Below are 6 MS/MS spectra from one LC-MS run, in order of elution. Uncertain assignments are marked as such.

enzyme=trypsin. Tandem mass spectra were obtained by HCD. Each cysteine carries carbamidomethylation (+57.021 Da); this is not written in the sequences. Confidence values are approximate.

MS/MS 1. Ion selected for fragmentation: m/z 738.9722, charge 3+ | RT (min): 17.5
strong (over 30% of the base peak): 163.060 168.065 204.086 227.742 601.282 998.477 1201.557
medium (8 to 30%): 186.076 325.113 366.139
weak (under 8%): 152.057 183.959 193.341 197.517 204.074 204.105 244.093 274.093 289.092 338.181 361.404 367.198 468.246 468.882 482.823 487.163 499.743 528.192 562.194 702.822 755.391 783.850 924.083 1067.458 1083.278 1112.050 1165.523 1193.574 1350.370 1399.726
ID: N(HexNAc2Hex5)ESTVTGYK
ID confidence: fairly confident, 90%
Modified residues: an N-glycan of composition HexNAc2Hex5 on N1; Measured neutral mass: 2213.895 Da
Peaks accounted for: 204.086 [oxonium HexNAc] | 1201.557 [Y1] | 601.282 [Y1^2+] | 998.477 [Y0] | 168.065 [oxonium HexNAc-2H2O] | 186.076 [oxonium HexNAc-H2O] | 366.139 [oxonium HexHexNAc] | 468.246 [y4] | 702.822 [Y2^2+] | 783.850 [Y3^2+] | 755.391 [y7] | 244.093 [b2] | 468.882 [Y2^3+] | 367.198 [y3] | 499.743 [Y0^2+] | 528.192 [oxonium Hex2HexNAc]

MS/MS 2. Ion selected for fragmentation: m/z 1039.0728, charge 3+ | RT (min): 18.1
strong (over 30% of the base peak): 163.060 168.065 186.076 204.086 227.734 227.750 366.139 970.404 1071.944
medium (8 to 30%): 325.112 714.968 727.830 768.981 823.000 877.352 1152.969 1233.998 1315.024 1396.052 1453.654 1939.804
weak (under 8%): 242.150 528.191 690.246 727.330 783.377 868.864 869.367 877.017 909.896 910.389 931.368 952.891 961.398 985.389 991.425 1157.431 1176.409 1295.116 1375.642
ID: unknown
Measured neutral mass: 3114.197 Da

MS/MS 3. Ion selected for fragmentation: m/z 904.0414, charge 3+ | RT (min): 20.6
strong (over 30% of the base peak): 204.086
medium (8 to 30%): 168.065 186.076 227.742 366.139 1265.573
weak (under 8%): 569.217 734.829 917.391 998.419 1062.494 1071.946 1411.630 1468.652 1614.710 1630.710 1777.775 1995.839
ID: no confident match
Measured neutral mass: 2709.102 Da

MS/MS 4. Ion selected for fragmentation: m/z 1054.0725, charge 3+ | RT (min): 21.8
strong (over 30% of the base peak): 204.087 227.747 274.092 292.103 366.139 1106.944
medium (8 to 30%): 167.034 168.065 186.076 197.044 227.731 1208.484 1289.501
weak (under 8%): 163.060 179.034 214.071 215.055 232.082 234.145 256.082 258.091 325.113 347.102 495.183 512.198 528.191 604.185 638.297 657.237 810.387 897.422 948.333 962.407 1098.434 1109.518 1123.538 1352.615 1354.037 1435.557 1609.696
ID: CEGPCPCPTEQSTASTTDSK + O-linked sugar of composition HexNAc1Hex1NeuAc2 (+947.323 Da) (site open)
ID confidence: fairly confident, 90%
Measured neutral mass: 3159.196 Da
Peaks accounted for: 274.092 [oxonium NeuAc-H2O] | 204.087 [oxonium HexNAc] | 1106.944 [Y0^2+] | 366.139 [oxonium HexHexNAc] | 292.103 [oxonium NeuAc] | 186.076 [oxonium HexNAc-H2O] | 168.065 [oxonium HexNAc-2H2O] | 1208.484 [Y1^2+] | 1609.696 [y15] | 1352.615 [y13] | 258.091 [int. PC] | 234.145 [y2] | 962.407 [y18^2+] | 604.185 [b5] | 657.237 [oxonium HexHexNAcNeuAc] | 638.297 [y6] | 810.387 [y8] | 897.422 [y9] | 347.102 [b3]

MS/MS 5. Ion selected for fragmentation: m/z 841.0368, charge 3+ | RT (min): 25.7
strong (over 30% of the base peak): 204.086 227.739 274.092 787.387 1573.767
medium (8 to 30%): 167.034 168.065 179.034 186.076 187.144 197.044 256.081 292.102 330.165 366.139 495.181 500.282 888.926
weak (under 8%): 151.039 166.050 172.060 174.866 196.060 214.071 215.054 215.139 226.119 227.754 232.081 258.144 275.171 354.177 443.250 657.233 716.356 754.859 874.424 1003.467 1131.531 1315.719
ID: TLDLQEGTSEPQQK with O-linked sugar of composition HexNAc1Hex1NeuAc2 (+947.323 Da); the site is not settled
ID confidence: fairly confident, 90%
Measured neutral mass: 2520.089 Da
Peaks accounted for: 274.092 [oxonium NeuAc-H2O] | 1573.767 [Y0] | 204.086 [oxonium HexNAc] | 787.387 [Y0^2+] | 292.102 [oxonium NeuAc] | 186.076 [oxonium HexNAc-H2O] | 500.282 [y4] | 888.926 [Y1^2+] | 330.165 [b3] | 168.065 [oxonium HexNAc-2H2O] | 187.144 [a2] | 366.139 [oxonium HexHexNAc] | 1003.467 [y9] | 874.424 [y8] | 716.356 [y6] | 215.139 [b2] | 657.233 [oxonium HexHexNAcNeuAc] | 226.119 [int. PQ] | 275.171 [y2] | 1131.531 [y10] | 258.144 [y2-17] | 354.177 [int. PQQ] | 443.250 [b4]

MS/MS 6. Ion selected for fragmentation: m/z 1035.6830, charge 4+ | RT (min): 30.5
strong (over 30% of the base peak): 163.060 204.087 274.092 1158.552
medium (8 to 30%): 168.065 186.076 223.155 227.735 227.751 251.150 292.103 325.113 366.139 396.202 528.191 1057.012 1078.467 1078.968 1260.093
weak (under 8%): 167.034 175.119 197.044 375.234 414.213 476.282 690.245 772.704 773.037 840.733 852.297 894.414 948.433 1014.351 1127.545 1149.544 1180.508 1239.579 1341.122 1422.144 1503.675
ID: HLYTTTGGETDFTNVTSLR carrying about 2027 Da of N-glycan of unsettled composition
ID confidence: fairly confident, 90%
Measured neutral mass: 4138.703 Da
Peaks accounted for: 1158.552 [Y1^2+] | 204.087 [oxonium HexNAc] | 366.139 [oxonium HexHexNAc] | 168.065 [oxonium HexNAc-2H2O] | 186.076 [oxonium HexNAc-H2O] | 251.150 [b2] | 223.155 [a2] | 528.191 [oxonium Hex2HexNAc] | 1057.012 [Y0^2+] | 1260.093 [Y2^2+] | 396.202 [b3-18] | 773.037 [Y1^3+ isotope] | 476.282 [y4] | 948.433 [Y4^3+] | 894.414 [Y3^3+] | 414.213 [b3] | 1341.122 [Y3^2+] | 175.119 [y1] | 1422.144 [Y4^2+] | 772.704 [Y1^3+] | 375.234 [y3]